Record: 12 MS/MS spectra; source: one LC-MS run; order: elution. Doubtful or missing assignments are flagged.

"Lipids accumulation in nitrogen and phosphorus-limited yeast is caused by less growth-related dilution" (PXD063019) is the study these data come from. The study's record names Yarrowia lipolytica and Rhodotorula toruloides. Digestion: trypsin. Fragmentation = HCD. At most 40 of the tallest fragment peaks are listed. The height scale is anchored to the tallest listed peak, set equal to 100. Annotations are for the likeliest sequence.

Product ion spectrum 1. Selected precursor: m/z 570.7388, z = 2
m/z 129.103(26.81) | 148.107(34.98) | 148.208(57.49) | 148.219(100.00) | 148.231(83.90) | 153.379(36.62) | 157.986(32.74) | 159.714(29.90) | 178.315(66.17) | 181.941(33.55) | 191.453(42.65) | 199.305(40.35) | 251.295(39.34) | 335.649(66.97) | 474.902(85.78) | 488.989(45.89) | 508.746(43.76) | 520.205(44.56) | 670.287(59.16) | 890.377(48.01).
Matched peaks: 335.649 = y6²⁺, 670.287 = y6, 890.377 = y8
Putative peptide: SYGYHADDGR, weak

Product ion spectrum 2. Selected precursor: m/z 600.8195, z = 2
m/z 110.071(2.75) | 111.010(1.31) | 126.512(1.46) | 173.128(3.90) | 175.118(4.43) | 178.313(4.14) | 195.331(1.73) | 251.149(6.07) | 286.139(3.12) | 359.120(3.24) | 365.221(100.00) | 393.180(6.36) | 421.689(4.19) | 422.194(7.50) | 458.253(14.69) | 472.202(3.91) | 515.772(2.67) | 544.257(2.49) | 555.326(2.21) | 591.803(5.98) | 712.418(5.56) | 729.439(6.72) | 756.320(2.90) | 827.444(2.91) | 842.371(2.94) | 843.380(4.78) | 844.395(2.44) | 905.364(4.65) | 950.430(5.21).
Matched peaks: nothing assigned
Putative peptide: unknown

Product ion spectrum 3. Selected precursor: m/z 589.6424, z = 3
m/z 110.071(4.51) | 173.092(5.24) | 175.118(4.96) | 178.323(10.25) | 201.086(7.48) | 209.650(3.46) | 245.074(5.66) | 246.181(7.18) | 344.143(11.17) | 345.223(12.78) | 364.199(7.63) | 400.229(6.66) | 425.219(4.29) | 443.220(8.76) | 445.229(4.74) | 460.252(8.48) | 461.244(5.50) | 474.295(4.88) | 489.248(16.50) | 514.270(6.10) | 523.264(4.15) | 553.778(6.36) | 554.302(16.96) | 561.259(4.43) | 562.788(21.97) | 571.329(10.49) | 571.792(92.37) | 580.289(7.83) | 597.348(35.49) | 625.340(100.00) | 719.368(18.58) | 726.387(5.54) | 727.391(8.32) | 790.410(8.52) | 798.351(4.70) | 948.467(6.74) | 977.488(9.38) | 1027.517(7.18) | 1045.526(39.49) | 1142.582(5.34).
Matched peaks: nothing assigned
Putative peptide: unidentified

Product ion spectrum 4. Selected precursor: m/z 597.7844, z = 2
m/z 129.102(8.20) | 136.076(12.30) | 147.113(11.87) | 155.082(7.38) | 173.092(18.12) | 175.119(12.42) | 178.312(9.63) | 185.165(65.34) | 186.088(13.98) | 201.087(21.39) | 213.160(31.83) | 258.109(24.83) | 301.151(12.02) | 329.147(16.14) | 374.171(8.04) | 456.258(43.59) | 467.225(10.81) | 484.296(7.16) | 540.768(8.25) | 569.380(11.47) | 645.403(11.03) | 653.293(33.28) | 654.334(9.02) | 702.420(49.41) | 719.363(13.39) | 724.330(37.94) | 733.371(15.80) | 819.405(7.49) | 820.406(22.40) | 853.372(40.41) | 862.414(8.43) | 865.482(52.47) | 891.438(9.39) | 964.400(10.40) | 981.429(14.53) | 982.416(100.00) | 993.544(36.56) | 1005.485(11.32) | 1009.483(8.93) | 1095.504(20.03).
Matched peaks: 982.416 = y8, 185.165 = a2, 853.372 = y7, 724.330 = y6, 653.293 = y5, 213.160 = b2, 1095.504 = y9, 175.119 = y1, 136.076 = imm(Y), 467.225 = y3, 964.400 = y8-H2O
Putative peptide: VLEEAGEYER, very strong
Probable co-eluting peptide: AEGAYGGSGVVVK (2+), giving 147.113 = y1, 201.087 = b2, 258.109 = b3, 329.147 = b4, 702.420 = y8, 865.482 = y9, 993.544 = y11

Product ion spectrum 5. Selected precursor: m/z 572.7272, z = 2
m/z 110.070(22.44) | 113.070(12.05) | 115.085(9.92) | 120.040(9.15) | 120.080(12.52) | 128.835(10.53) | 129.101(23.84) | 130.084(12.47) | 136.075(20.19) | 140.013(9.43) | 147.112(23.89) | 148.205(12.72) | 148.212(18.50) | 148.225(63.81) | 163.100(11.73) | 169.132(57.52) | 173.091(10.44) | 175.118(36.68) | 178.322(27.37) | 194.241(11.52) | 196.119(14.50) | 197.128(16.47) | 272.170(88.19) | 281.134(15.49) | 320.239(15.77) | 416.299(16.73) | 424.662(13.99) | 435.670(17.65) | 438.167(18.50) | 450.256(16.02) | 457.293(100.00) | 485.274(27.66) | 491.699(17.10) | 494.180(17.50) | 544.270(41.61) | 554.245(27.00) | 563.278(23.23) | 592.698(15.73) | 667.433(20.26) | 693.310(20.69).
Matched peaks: nothing assigned
Putative peptide: not identified

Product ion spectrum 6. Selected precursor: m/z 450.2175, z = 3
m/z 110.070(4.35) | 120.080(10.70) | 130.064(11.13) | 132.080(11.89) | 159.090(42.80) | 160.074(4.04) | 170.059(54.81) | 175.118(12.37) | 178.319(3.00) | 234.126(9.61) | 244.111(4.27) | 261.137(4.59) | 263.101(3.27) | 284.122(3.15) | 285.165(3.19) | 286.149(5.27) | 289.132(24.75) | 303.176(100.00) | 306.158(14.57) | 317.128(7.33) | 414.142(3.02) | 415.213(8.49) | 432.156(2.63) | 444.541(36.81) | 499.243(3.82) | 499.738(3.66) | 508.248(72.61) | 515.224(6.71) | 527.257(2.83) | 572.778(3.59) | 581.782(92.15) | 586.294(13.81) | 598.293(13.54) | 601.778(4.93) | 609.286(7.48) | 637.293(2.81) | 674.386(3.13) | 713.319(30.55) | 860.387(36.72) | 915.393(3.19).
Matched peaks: 303.176 = y2, 581.782 = y10²⁺, 508.248 = y9²⁺, 159.090 = imm(W), 444.541 = precursor-NH3³⁺, 306.158 = a2, 586.294 = y5, 175.118 = y1, 120.080 = imm(F), 415.213 = y7²⁺, 515.224 = b9-NH3²⁺, 286.149 = y2-NH3, 499.243 = y9-H2O²⁺, 499.738 = y9-NH3²⁺, 572.778 = y10-H2O²⁺, 263.101 = int. FD, 285.165 = y2-H2O, 284.122 = int. PAD
Putative peptide: WFDASRPADQR, very strong

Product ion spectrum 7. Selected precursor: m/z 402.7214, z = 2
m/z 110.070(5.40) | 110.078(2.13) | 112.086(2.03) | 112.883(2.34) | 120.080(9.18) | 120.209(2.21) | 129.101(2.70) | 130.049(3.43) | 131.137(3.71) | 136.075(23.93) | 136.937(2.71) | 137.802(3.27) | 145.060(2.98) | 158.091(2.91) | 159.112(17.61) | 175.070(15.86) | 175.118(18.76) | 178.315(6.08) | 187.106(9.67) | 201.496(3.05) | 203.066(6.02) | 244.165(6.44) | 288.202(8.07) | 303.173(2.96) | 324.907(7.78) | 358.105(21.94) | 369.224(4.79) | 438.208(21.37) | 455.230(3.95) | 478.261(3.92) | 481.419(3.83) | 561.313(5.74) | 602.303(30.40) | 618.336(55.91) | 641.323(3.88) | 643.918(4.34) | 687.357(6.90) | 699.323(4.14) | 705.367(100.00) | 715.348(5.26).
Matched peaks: 705.367 = y6, 618.336 = y5, 175.118 = y1, 159.112 = a2, 187.106 = b2, 288.202 = y2, 687.357 = y6-H2O, 561.313 = y4, 145.060 = int. SG, 158.091 = y1-NH3, 112.086 = imm(R-NH3)
Putative peptide: VSGSWIR, strong

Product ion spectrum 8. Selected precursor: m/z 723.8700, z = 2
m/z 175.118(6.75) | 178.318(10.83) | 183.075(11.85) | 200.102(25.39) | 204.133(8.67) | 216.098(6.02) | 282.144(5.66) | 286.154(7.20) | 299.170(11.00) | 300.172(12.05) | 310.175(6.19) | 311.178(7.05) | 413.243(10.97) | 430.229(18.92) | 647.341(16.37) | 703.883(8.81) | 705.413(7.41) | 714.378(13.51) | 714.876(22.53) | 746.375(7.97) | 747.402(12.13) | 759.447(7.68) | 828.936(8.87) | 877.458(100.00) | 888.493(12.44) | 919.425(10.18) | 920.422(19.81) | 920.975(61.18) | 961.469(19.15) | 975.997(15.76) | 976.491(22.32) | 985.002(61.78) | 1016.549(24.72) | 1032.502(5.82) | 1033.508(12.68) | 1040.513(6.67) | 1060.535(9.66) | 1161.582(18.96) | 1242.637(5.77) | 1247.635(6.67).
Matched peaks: 961.469 = y9, 1161.582 = y11, 1060.535 = y10, 746.375 = y7, 286.154 = b2, 175.118 = y1
Putative peptide: VWTVSQSGEANLR, strong

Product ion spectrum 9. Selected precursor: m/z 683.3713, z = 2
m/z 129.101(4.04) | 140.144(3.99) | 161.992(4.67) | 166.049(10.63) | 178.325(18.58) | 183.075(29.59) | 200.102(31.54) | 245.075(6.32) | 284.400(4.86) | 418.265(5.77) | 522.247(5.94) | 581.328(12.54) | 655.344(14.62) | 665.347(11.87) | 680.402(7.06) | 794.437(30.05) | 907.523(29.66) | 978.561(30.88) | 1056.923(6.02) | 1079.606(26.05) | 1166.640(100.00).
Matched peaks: 1166.640 = y9, 200.102 = b2, 183.075 = b2-NH3, 1079.606 = y8, 655.344 = y5-H2O, 129.101 = y1-H2O
Putative peptide: AQSIHRLFHEK, weak

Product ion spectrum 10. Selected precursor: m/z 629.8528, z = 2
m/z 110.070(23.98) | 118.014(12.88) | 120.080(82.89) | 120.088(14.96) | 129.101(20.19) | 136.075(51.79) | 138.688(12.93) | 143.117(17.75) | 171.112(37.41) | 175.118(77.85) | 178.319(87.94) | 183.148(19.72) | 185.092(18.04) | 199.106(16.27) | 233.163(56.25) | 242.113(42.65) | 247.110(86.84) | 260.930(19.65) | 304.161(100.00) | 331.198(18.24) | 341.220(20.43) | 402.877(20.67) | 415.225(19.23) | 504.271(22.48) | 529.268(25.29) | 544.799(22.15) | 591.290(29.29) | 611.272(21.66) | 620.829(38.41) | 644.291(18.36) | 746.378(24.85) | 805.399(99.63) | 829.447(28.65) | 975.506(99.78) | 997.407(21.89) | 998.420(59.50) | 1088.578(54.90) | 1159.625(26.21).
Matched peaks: 975.506 = y9, 805.399 = y7, 175.118 = y1, 1088.578 = y10, 171.112 = b2, 1159.625 = y11, 504.271 = y4, 544.799 = y10²⁺, 341.220 = b4, 143.117 = a2
Putative peptide: VALGISDVTIDR, very strong

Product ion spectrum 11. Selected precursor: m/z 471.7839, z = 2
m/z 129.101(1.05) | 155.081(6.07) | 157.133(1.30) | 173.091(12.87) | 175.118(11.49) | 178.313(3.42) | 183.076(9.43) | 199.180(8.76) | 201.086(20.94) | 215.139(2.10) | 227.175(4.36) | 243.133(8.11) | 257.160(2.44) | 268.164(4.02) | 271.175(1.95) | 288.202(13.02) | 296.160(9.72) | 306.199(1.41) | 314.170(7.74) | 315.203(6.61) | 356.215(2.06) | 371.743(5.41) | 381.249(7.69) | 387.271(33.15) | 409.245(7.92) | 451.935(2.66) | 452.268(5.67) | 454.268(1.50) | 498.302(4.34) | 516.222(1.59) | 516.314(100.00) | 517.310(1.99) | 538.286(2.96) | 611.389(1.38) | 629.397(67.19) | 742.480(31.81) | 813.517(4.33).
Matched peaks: 516.314 = y4, 629.397 = y5, 387.271 = y3, 742.480 = y6, 201.086 = b2, 288.202 = y2, 173.091 = a2, 175.118 = y1, 296.160 = b3-H2O, 183.076 = b2-H2O, 199.180 = int. LL-CO, 243.133 = int. LE, 409.245 = b4-H2O, 314.170 = b3, 315.203 = y5²⁺, 371.743 = y6²⁺, 227.175 = int. LL, 498.302 = y4-H2O, 813.517 = y7, 538.286 = b5-H2O, 215.139 = int. LE-CO, 356.215 = int. LLE, 271.175 = y2-NH3, 306.199 = y5-H2O²⁺, 611.389 = y5-H2O
Putative peptide: EALLEVLR, strong

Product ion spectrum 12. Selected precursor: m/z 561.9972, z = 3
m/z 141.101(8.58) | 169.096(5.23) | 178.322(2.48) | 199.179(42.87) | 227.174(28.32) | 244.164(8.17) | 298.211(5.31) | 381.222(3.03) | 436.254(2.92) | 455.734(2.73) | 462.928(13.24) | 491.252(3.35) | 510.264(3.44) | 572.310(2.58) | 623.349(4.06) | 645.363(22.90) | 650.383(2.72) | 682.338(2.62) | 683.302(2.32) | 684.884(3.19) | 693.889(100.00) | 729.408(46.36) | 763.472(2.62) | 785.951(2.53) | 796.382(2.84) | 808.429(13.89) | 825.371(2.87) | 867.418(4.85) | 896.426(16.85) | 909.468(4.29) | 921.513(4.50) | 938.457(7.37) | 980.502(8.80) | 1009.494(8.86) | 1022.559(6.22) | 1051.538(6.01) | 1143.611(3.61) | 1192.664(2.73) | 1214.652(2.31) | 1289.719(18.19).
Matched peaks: nothing assigned
Putative peptide: no confident match